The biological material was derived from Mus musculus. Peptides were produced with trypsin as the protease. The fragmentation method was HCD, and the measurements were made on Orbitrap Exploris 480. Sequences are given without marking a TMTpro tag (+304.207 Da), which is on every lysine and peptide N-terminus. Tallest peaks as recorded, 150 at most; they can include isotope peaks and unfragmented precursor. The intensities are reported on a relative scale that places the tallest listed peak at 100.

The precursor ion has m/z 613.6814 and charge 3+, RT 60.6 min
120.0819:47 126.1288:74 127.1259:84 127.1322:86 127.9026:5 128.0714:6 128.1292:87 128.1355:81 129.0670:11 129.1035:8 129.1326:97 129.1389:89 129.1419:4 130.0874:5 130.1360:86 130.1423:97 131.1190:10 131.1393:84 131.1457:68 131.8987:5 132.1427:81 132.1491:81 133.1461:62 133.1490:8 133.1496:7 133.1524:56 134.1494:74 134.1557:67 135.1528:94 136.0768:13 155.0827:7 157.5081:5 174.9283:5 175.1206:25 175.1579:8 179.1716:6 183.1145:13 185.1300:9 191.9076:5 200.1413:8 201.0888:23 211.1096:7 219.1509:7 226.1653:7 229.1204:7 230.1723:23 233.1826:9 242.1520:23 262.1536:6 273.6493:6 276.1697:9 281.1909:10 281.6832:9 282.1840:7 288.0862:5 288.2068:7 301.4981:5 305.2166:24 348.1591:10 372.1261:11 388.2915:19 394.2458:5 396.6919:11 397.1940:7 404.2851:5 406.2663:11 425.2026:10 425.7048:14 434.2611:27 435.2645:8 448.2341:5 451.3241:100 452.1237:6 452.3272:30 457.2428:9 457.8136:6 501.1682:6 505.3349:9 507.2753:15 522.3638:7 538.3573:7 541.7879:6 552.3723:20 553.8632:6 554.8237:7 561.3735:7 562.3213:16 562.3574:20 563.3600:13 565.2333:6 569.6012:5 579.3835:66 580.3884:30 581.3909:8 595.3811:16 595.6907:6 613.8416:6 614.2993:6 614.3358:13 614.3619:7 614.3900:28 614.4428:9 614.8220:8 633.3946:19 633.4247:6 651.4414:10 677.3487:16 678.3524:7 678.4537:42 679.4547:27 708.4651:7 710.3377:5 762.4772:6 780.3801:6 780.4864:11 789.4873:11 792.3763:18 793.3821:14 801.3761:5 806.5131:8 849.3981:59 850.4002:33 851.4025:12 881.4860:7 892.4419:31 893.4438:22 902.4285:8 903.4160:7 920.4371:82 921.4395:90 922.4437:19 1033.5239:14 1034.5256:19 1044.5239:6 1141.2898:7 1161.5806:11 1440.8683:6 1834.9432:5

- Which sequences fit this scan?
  {"EQDDGALQVQK": 0.99}

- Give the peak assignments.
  {"451.32": "y1", "129.13": "reporter ion", "130.14": "reporter ion", "135.15": "reporter ion", "921.44": "b6 M+1", "129.14": "reporter ion", "128.13": "reporter ion", "127.13": "reporter ion", "130.14": "reporter ion", "127.13": "reporter ion", "131.14": "reporter ion", "920.44": "b6", "128.14": "reporter ion", "132.14": "reporter ion", "132.15": "reporter ion", "126.13": "reporter ion", "134.15": "reporter ion", "131.15": "reporter ion", "134.16": "reporter ion", "579.38": "y2", "133.15": "reporter ion", "849.40": "b5", "133.15": "reporter ion", "678.45": "y3", "850.40": "b5 M+1", "892.44": "a6", "580.39": "y2 M+1", "452.33": "y1 M+1", "679.45": "y3 M+1", "434.26": "b1", "305.22": "whole tag", "242.15": "int GAL", "893.44": "a6 M+1", "562.36": "y2-NH3", "922.44": "b6 M+2", "792.38": "b4", "562.32": "b2", "677.35": "b3", "1033.52": "b7", "793.38": "b4 M+1", "563.36": "y2-NH3 M+1", "851.40": "b5 M+2", "406.27": "a1", "1161.58": "b8", "789.49": "y4-NH3", "281.68": "y2-NH3++", "435.26": "b1 M+1", "581.39": "y2 M+2", "133.15": "reporter ion", "806.51": "y4", "902.43": "b6-H2O", "561.37": "y2-H2O", "133.15": "reporter ion", "903.42": "b6-NH3", "678.35": "b3 M+1", "226.17": "y1++", "288.09": "int DDG", "129.14": "reporter ion"}

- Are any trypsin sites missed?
  No, none.

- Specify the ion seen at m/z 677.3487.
  m/z 677.3487, ion b3, the first 3 residues (EQD), charge 1+.